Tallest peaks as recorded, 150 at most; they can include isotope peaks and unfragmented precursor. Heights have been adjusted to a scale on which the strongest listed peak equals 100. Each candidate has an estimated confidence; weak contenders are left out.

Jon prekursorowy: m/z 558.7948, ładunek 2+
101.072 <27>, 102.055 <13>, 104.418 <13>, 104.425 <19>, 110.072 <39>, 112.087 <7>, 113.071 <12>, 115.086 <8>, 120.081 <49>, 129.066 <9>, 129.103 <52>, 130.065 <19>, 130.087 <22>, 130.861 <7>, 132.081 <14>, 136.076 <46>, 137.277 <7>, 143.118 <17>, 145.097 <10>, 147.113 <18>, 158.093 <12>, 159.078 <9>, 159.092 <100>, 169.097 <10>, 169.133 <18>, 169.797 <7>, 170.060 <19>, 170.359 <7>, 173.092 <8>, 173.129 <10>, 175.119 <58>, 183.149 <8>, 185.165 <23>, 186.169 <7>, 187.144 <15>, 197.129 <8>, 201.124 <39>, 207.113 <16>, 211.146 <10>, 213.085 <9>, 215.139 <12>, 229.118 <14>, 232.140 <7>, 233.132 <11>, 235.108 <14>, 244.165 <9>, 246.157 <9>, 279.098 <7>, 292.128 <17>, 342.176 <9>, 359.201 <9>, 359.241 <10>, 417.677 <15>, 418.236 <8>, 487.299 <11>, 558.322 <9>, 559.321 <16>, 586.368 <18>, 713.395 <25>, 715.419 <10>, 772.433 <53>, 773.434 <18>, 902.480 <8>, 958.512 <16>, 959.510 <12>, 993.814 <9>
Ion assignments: {"175.119": "y1 +R", "246.157": "y2 +A", "359.241": "y3 +L", "487.299": "y4 +Q", "586.368": "y5 +V", "772.433": "y7 +GE", "958.512": "y8 +W", "159.078": "b2 +GT", "158.093": "y1-NH3", "101.072": "Q immonium", "102.055": "E immonium", "112.087": "R-NH3 immonium", "159.092": "W immonium", "773.434": "y7 M+1", "959.510": "y8 M+1"}
Interpretation: GTWGEVQLAR, 99%
Mods: none
Elemental formula: C49H77N15O15
Theoretical neutral mass: 1115.5724 Da
Explained intensity: 32%
Bonds covered: 7 of 9
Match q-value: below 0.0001
Source protein: RmuC domain protein (L490_3263, A0ABR4RHB6)
Location: 195-204
Protein's organism: Bordetella bronchiseptica
Neutral mass: 1115.575 Da
Residues whose order the peaks leave open: G1-T2, G4-E5

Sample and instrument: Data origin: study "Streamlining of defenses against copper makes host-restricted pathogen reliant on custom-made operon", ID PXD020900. Source organism: Bordetella bronchiseptica. The sample: material: cells; medium: Stainer-Scholte medium. Proteins were cut into peptides with trypsin. Data acquired on Q Exactive.